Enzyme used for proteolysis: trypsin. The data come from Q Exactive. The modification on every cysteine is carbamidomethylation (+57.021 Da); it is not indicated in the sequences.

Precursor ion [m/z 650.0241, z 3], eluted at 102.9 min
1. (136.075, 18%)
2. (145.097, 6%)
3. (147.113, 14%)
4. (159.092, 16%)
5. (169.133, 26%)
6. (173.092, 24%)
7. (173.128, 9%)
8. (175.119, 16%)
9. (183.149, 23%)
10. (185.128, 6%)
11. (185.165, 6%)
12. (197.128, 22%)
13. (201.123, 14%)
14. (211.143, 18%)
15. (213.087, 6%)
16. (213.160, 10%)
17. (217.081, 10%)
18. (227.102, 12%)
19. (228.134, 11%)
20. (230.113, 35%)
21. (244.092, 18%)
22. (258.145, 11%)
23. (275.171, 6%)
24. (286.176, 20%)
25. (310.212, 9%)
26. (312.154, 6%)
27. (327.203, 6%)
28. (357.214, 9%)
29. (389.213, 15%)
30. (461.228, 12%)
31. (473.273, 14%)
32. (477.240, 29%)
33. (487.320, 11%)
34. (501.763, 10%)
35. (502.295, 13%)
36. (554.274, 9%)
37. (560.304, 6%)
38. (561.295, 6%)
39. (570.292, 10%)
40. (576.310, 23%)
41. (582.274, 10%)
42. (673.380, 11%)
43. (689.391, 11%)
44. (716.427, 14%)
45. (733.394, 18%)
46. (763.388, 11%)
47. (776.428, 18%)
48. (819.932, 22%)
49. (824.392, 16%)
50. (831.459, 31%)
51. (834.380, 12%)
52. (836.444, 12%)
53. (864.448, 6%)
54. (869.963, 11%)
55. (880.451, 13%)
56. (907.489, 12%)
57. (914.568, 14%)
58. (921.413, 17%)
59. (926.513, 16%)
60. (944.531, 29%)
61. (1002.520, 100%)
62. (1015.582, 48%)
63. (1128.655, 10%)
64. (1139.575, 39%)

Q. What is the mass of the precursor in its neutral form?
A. 1947.050 Da, found by subtracting 1.00728 from the m/z and multiplying the difference by 3.

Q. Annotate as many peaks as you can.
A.
* 1002.520 = y(9)
* 1139.575 = y(10)
* 183.149 = a(2)
* 819.932 = y(14)(2+)
* 286.176 = internal-ATI
* 211.143 = b(2)
* 776.428 = y(7)
* 159.092 = imm W
* 175.119 = y(1)
* 473.273 = y(4)-NH3
* 689.391 = y(6)
* 763.388 = y(13)(2+)
* 570.292 = y(10)(2+)
* 501.763 = y(9)(2+)
* 310.212 = b(3)

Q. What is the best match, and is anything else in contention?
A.
1) LPVLSWIHPESQATITR	0.99

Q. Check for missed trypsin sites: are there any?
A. Missed cleavages: none.